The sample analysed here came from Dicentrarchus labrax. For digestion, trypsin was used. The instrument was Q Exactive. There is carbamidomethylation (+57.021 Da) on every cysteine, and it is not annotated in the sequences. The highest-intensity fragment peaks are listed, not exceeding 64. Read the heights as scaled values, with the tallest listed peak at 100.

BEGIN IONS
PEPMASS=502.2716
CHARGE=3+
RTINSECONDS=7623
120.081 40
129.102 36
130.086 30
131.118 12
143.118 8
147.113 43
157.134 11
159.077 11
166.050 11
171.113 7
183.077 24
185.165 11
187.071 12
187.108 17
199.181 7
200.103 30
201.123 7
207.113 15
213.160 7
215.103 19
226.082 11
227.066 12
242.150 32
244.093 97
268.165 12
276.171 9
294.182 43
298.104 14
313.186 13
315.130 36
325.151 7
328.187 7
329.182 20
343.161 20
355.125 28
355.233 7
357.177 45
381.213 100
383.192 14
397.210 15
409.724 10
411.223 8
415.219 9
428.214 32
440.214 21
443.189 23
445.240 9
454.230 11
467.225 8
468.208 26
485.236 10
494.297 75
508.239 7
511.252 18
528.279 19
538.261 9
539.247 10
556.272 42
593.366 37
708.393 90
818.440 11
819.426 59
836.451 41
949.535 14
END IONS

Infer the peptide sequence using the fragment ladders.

With m/z 502.2716 and charge 3+, the precursor has a neutral mass of 1503.793 Da.

y series, C-terminal end first, starting from the mass of water plus a proton (19.018):
y1 147.113: +128.095 = K
y2 294.182: +147.069 = F
y3 381.213: +87.031 = S
y4 494.297: +113.084 = L/I
y5 593.366: +99.069 = V
y6 708.393: +115.027 = D
y7 836.451: +128.058 = Q
y8 949.535: +113.084 = L/I
Delta mass, final y ion to intact peptide (MH+): 555.27 = a gap that this step does not resolve

With a proton (1.007) as the starting point, the b ladder from the N-terminus reads:
b2 200.103: +199.096 = tentatively A + Q, order unknown
b3 315.130: +115.027 = D
b? 443.189: +128.059 = tentatively Q, or A + G, order unknown
b? 556.272: +113.083 = L/I

Partial sequence: <199.096>D<128.059>LLQDVLSFK. Mass does not tell L from I, so L stands for either.

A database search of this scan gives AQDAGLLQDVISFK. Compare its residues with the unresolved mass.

The gap of 199.096 is AQ, calculated 199.096.
The gap of 128.059 is AG, calculated 128.059.
The whole peptide comes to 1503.793 Da, against 1503.793 measured.

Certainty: confident
Peaks accounted for:
immonium F 120.081
y1-18 129.102
y1-17 130.086
internal GL-28 143.118
y1 147.113
internal DA-28 159.077
internal GL 171.113
b2-17 183.077
internal VI-28 185.165
internal DA 187.071
internal DV-28 187.108
b2 200.103
internal IS 201.123
internal VI 213.160
internal DV 215.103
internal LQ 242.150
internal QD 244.093
y2-18 276.171
y2 294.182
b3-17 298.104
b3 315.130
internal DVI 328.187
internal QDV 343.161
internal LLQ 355.233
internal LQD 357.177
y3 381.213
y7-18^2+ 409.724
internal DVIS 415.219
b5 443.189
y4 494.297
a6 528.279
b6-18 538.261
b6-17 539.247
b6 556.272
y5 593.366
y6 708.393
y7-18 818.440
y7-17 819.426
y7 836.451
y8 949.535